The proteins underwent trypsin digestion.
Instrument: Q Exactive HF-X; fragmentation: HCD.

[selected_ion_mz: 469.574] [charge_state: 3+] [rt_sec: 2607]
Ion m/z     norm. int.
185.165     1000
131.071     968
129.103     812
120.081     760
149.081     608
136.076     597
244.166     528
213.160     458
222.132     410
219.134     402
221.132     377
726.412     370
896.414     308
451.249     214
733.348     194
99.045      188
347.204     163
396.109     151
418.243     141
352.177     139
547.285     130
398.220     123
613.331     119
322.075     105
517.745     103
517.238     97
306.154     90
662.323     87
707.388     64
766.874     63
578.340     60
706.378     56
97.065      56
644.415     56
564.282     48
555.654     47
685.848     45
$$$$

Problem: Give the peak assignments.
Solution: y3 +TAR = 347.20, y4 +A = 418.24, y5 +E = 547.29, y7 +AD = 733.35, y8 +Y = 896.41, y9++ +H = 517.24, int. FLH = 398.22, F immonium = 120.08, Y immonium = 136.08

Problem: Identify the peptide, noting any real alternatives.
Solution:
1. IFLHYADEATAR (prob. 99%)